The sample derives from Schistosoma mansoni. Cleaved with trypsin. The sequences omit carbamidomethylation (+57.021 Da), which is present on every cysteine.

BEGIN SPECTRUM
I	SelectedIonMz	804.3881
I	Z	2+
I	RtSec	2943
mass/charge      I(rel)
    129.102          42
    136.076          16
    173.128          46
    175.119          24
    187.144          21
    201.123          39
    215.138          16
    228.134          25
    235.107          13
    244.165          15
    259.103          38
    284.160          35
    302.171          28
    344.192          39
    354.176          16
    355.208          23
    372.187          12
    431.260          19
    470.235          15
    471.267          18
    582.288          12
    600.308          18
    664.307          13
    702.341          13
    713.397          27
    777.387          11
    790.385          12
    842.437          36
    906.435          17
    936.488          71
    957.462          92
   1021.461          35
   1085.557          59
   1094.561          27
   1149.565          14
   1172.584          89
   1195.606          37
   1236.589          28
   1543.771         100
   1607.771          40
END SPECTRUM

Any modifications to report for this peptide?
Yes, it has oxidation on M13.

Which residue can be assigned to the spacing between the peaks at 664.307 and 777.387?
Between the peaks lies a gap of 113.080, matching leucine or isoleucine (L/I), for which the residue mass is 113.084.

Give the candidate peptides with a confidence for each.
1) SGGGLSKDEIENM[Oxidation]VR, very high

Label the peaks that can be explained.
175.119 y1; 259.103 b4; 344.192 a5; 354.176 b5-H2O; 372.187 b5; 471.267 y4-CH4SO; 600.308 y5-CH4SO; 664.307 y5; 702.341 b8; 713.397 y6-CH4SO; 777.387 y6; 842.437 y7-CH4SO; 906.435 y7; 957.462 y8-CH4SO; 1021.461 y8; 1085.557 y9-CH4SO; 1149.565 y9; 1172.584 y10-CH4SO; 1236.589 y10; 1607.771 precursor

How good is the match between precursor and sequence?
With a calculated m/z of 804.3883, the error comes to -0.3 ppm.